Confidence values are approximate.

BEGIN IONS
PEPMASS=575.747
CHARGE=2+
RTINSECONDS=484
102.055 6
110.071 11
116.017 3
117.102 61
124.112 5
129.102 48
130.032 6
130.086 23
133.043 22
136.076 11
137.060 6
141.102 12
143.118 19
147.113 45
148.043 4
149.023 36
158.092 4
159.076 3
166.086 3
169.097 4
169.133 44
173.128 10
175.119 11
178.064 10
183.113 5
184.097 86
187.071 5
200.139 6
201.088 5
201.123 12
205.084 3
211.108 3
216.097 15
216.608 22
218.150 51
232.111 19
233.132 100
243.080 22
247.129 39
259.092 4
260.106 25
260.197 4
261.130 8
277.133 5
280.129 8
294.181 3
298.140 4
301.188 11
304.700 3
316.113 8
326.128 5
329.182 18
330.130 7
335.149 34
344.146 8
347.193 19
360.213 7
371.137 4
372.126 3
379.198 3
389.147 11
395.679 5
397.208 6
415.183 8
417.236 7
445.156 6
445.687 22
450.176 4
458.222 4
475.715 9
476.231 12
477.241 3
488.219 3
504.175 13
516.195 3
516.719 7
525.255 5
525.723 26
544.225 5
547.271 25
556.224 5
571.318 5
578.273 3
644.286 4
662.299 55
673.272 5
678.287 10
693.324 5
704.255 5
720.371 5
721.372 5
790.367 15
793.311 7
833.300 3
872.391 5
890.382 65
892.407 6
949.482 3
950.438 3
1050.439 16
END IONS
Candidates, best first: {"M(+15.99)LPDK(+100.02)DC(+57.02)R": "firm"}
Modifications: oxidation on M1, succinylation on K5 and carbamidomethylation on C7; Elemental formula: C45H75N13O18S2; Monoisotopic mass: 1149.4794 Da; Source protein: Cofilin-1 (Cfl1, P18760); Location: 74-81; Measured neutral mass: 1149.479 Da; Stretches of unproven order: M1-L2
Fragment assignments:
imm(C(cam))	133.04
y1-17	158.09
y1	175.12
a2	233.13
b3-64	294.18
y2	335.15
y6^2	445.69
y3	450.18
y4	678.29
y5	793.31

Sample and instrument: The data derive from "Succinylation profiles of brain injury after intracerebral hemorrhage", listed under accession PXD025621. The sample was obtained from Mus musculus. Enzyme used for proteolysis: trypsin. Recorded with HCD fragmentation (instrument: Q Exactive HF).